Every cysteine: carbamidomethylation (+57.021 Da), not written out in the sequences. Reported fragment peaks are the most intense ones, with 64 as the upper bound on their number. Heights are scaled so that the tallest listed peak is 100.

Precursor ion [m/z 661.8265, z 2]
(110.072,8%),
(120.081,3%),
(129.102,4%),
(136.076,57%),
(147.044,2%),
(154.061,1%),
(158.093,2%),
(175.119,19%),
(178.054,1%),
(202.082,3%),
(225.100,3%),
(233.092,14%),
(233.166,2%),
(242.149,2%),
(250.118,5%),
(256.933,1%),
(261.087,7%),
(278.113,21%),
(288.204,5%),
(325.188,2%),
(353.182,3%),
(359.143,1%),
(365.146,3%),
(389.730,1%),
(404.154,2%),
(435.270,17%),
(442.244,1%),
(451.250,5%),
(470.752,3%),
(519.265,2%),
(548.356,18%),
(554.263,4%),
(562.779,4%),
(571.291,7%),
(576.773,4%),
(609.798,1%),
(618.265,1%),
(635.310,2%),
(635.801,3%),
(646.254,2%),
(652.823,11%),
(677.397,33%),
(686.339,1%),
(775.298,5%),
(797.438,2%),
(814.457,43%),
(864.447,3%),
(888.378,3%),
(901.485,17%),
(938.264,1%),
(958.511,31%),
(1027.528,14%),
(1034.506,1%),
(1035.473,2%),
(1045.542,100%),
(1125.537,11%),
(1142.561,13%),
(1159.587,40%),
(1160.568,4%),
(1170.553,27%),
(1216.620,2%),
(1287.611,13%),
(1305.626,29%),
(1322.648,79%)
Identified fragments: y1 +R 175.119, y2 +L 288.204, y3 +F 435.270, y4 +I 548.356, y5 +E 677.397, y6 +H 814.457, y7 +S 901.485, y7²⁺ 451.250, y8 +G 958.511, y9 +S 1045.542, y10 +N 1159.587, b2 +YN 278.113, b3 +S 365.146, b6 +GSH 646.254, b7 +E 775.298, b8 +I 888.378, y1-NH3 158.093, y6-NH3 797.438, y7-H2O²⁺ 442.244, y8-H2O²⁺ 470.752, y9-H2O 1027.528, y10-NH3 1142.561, y10-H2O²⁺ 571.291, b2-NH3 261.087, b4-H2O 404.154, a2 250.118, a6 618.265, precursor-H2O²⁺ 652.823, precursor 1322.648, internal-NS 202.082, internal-SH 225.100, immonium H 110.072, immonium F 120.081, immonium Y 136.076
Best candidate: YNSGSHEIFLR (almost certain)
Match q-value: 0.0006
Observed mass: 1321.638 Da
Stretches of unproven order: none

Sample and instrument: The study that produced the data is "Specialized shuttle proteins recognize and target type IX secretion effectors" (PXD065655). Origin (species): Flavobacterium johnsoniae. Sample conditions: strain: CJ1827 (streptomycin-resistant derivative of ATCC 17061); material: cell lysate; medium: Casitone Yeast Extract (CYE); extract: anti-GFP co-immunoprecipitation after DSSO cross-linking. Digestion of the proteins employed trypsin. Recorded on Q Exactive Plus. The peak lists were processed by MaxQuant, which moves fragments of known charge to their 1+ m/z.